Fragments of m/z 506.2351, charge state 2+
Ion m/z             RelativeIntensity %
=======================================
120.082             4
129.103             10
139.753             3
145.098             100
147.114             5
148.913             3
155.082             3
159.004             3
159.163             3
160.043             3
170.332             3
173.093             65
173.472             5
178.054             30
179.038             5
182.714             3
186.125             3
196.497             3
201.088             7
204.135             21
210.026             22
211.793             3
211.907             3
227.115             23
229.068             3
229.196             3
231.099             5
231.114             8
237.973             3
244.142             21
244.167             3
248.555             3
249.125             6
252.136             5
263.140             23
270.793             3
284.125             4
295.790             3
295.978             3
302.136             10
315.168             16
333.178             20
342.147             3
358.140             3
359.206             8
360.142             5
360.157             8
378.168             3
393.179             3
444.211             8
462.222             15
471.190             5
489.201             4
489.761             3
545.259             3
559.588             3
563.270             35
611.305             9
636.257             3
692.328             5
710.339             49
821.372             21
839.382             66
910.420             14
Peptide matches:
1) TAEFTEEGK (prob. 0.99)
Theoretical neutral mass: 1010.4557 Da | Backbone bonds with an ion: 8 of 8 | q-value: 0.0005 | Protein match: Putative beta-lactamase-inhibitor-like PepSY-like domain-containing protein (KsCSTR_11970, Q1PYA3) | Precursor neutral mass: 1010.456 Da
Interpreted peaks: 120.082 = Imm-F, 129.103 = y1-H2O, 145.098 = a2, 147.114 = y1, 155.082 = b2-H2O, 173.093 = b2, 186.125 = y2-H2O, 201.088 = internal-AE, 204.135 = y2, 231.099 = internal-TE, 231.114 = internal-FT-H2O, 249.125 = internal-FT, 284.125 = b3-H2O, 302.136 = b3, 315.168 = y3-H2O, 333.178 = y3, 360.142 = internal-TEE, 360.157 = internal-EFT-H2O, 378.168 = internal-EFT, 444.211 = y4-H2O, 462.222 = y4, 545.259 = y5-H2O, 563.270 = y5, 692.328 = y6-H2O, 710.339 = y6, 821.372 = y7-H2O, 839.382 = y7, 910.420 = y8

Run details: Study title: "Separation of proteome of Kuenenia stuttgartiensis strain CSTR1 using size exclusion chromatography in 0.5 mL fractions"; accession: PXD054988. This one is from Candidatus Kuenenia stuttgartensis. Sample details: run type: fraction series; strain: CSTR1; material: cell extract; extract: size exclusion fraction F17 (0.5 mL); fraction: F17. Proteins were subjected to digestion with trypsin. Spectra were acquired by HCD fragmentation; the instrument was Orbitrap Fusion.